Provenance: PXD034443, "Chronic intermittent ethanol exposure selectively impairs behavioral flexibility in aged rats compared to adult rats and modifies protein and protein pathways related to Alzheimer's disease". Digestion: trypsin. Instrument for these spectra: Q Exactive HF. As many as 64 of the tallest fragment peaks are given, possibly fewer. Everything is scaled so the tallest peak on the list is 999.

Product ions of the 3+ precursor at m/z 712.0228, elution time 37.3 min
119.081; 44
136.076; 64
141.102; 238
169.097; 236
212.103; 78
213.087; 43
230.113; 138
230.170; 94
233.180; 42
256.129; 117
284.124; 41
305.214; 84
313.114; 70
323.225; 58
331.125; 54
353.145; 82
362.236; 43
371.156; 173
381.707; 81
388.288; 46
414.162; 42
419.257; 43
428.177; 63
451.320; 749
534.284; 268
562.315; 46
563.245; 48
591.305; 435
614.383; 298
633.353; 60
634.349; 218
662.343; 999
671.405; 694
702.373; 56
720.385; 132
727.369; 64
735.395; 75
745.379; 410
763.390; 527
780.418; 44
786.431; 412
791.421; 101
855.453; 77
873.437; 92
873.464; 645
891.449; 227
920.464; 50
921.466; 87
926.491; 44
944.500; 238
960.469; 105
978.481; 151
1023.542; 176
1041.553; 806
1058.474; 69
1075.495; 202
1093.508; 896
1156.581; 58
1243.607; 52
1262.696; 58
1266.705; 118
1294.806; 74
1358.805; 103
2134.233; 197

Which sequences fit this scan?
[+304.2071]-GGDGATQSDPASDGYK[+304.2071] [secure, 99%]

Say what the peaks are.
136.076 immonium Y, 141.102 internal-PA-CO, 169.097 internal-PA, 212.103 internal-TQ-H2O, 213.087 internal-DP, 230.113 internal-TQ, 256.129 internal-PAS, 284.124 internal-DPA, 305.214 cleaved tag, 313.114 internal-QSD-H2O, 331.125 internal-QSD, 362.236 b1, 371.156 internal-SDPA, 419.257 b2, 428.177 internal-QSDP, 451.320 y1, 534.284 b3, 591.305 b4, 614.383 y2, 634.349 a5, 662.343 b5, 671.405 y3, 735.395 a6, 745.379 b6-H2O, 763.390 b6, 786.431 y4, 855.453 y5-H2O, 873.437 b7-H2O, 873.464 y5, 891.449 b7, 926.491 y6-H2O, 944.500 y6, 960.469 b8-H2O, 978.481 b8, 1023.542 y7-H2O, 1041.553 y7, 1075.495 b9-H2O, 1093.508 b9, 1156.581 y8, 1243.607 y9

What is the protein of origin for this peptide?
Microtubule-associated protein 7 (Map7, F1MA82), residues 13 to 28.

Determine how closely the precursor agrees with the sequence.
m/z (calc) = 712.0230; error = -0.3 ppm.